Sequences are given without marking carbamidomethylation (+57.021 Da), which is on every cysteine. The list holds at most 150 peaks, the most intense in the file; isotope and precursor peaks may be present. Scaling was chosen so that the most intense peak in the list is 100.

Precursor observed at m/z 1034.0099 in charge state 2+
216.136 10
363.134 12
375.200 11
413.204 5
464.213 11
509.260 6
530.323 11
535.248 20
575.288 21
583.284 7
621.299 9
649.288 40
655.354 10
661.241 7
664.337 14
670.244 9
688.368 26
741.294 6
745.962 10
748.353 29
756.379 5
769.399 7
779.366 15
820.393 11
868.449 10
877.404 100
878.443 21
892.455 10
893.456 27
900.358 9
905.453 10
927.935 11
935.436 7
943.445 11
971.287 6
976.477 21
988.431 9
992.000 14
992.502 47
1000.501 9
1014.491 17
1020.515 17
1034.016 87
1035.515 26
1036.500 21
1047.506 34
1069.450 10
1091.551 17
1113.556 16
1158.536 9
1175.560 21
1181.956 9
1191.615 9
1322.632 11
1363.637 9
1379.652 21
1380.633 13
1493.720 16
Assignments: 363.134 is internal-SQM(ox) | 464.213 is y4 | 535.248 is y5 | 575.288 is b5 | 649.288 is y6 | 688.368 is b6 | 748.353 is y7 | 820.393 is y15++ | 877.404 is y8 | 892.455 is b8 | 927.935 is y17++ | 976.477 is y9 | 1020.515 is b9 | 1034.016 is parent++ | 1047.506 is y10 | 1091.551 is b10 | 1158.536 is y11-NH3 | 1175.560 is y11 | 1322.632 is y12 | 1379.652 is y13
Peptide: LVSQM(ox)LGFQAVEVNASDSR
Estimated confidence: high, 99%
Close rivals: none
PTMs: oxidation on M5; Molecular formula: C87H143N25O31S; Theoretical neutral mass: 2066.0103 Da; Mass error: -2.4 ppm; Matched intensity: 53%; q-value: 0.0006; Measured neutral mass: 2066.005 Da

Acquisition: Sample origin: Arabidopsis thaliana. Protease for the digest: trypsin. The mass spectrometer was maXis.